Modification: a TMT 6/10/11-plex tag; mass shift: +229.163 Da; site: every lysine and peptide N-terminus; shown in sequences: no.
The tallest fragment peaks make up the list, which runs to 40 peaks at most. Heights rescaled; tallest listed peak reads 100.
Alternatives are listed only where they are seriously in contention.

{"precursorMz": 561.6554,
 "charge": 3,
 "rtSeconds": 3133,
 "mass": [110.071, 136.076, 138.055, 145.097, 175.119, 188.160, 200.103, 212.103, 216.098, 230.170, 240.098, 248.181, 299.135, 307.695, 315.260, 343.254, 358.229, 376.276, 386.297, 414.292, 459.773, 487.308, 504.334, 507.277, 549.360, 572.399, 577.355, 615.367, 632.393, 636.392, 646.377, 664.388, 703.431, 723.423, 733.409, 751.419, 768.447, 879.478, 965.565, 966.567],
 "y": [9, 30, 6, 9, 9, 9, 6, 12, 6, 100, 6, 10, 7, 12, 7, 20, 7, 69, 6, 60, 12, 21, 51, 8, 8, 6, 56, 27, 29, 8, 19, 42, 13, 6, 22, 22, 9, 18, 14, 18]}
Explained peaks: 376.276 y1 +K | 504.334 y2 +Q | 632.393 y3 +Q | 703.431 y4 +A | 343.254 b1 +L | 414.292 b2 +A | 577.355 b3 +Y | 664.388 b4 +S | 751.419 b5 +S | 879.478 b6 +Q | 487.308 y2-NH3 | 615.367 y3-NH3 | 646.377 b4-H2O | 733.409 b5-H2O | 315.260 a1 | 386.297 a2 | 549.360 a3 | 636.392 a4 | 723.423 a5 | 200.103 int AQ | 216.098 int SQ | 136.076 imm Y | 230.170 intact tag
Proposed peptide: LAYSSQTAQQK - near certain, 99%
Elemental formula: C68[13C]8H125N17[15N]2O23
Calculated monoisotopic mass: 1681.9405 Da
Error: +2.3 ppm
Intensity explained: 80%
Source protein: Kinesin-like protein KIF13A (KIF13A, Q9H1H9)
Protein's organism: Homo sapiens
Residues the ladder does not order: none

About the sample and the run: The sample comes from Homo sapiens. Experimental condition: strain: HUDEP2; material: cells; mixed conditions: wild type and HBB knockout. Enzymatic digestion was performed using trypsin. Instrument and fragmentation method: LTQ Orbitrap, HCD.